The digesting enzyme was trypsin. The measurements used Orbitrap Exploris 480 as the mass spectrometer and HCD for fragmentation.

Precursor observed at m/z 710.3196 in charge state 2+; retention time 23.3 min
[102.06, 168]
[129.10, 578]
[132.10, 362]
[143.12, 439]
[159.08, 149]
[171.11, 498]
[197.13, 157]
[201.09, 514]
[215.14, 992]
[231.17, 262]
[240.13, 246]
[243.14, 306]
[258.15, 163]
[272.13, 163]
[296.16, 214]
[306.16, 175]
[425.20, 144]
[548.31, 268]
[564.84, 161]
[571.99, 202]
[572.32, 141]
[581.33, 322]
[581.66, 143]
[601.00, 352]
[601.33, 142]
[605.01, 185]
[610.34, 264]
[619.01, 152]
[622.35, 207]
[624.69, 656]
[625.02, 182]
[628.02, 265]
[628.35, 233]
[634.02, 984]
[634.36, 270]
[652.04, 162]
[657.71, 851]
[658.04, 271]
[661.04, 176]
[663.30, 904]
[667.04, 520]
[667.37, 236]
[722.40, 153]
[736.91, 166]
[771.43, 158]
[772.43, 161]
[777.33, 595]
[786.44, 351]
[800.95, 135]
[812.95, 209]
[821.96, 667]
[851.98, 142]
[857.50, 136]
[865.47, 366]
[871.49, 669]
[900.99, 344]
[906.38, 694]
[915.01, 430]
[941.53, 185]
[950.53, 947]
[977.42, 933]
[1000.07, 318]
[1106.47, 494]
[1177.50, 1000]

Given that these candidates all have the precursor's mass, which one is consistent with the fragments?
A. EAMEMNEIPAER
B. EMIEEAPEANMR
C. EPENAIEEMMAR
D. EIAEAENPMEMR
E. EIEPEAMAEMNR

Pick D, EIAEAENPMEMR.

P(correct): 99%
Identified fragments:
- a1, 102.06
- a2, 215.14
- b2, 243.14
- int AEA, 272.13
- b3-H2O, 296.16
- y2, 306.16
- b4-H2O, 425.20
- y5, 663.30
- y6, 777.33
- y7, 906.38
- y8, 977.42
- y9, 1106.47
- y10, 1177.50